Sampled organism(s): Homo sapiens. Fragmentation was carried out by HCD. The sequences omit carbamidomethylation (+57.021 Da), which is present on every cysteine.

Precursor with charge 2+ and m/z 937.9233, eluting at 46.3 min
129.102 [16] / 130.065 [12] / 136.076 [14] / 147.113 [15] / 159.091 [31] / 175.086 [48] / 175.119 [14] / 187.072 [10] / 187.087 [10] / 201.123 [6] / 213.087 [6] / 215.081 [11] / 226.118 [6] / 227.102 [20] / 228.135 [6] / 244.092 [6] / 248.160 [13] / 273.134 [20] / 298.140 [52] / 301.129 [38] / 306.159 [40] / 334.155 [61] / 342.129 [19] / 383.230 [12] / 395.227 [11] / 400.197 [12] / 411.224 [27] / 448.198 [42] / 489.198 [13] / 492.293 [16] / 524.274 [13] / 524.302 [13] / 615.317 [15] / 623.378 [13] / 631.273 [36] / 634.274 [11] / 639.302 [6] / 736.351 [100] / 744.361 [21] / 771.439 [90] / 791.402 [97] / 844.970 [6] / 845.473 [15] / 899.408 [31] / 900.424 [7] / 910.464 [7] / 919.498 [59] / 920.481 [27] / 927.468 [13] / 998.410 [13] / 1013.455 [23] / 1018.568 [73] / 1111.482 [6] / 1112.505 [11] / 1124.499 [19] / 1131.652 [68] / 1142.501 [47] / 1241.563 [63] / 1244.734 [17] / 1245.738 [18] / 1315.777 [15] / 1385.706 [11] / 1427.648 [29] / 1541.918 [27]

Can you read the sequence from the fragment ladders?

The precursor at m/z 937.9233 with charge 2+ has a neutral mass of 1873.832 Da.

y-ion ladder, read starting at the C-terminus, from H2O plus a proton (19.018):
y1 147.113: +128.095 = K
y2 248.160: +101.047 = T
y3 395.227: +147.067 = F
y4 524.274: +129.047 = E
y5 639.302: +115.028 = D
y6 736.351: +97.049 = P
y7 899.408: +163.057 = Y
y8 1013.455: +114.047 = N
y9 1142.501: +129.046 = E
y10 1241.563: +99.062 = V
y11 1427.648: +186.085 = W
Mass difference, last y ion to MH+: 447.19 = an unresolved gap

b series, N-terminal end first, starting from the mass of a proton (1.007):
b2 334.155: +333.148 = possibly F + W (order not shown)
b3 448.198: +114.043 = N
b4 634.274: +186.076 = W

These singly charged ions give only part of the sequence: <333.148>NWVENYPDEFTK.

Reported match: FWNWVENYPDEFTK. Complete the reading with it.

- FW: calculated 333.148, observed 333.148
Total: 1873.831 Da calculated, 1873.832 Da from the precursor.

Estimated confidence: very strong, 99%
Peak labels:
| m/z | ion |
|---|---|
| 147.11 | y1 |
| 248.16 | y2 |
| 395.23 | y3 |
| 524.27 | y4 |
| 639.30 | y5 |
| 736.35 | y6 |
| 899.41 | y7 |
| 1013.46 | y8 |
| 1142.50 | y9 |
| 1241.56 | y10 |
| 1427.65 | y11 |
| 334.16 | b2 |
| 448.20 | b3 |
| 634.27 | b4 |
| 129.10 | y1-H2O |
| 1124.50 | y9-H2O |
| 306.16 | a2 |
| 342.13 | int PDE |
| 400.20 | int NWV |
| 489.20 | int PDEF |
| 136.08 | immonium Y |
| 159.09 | immonium W |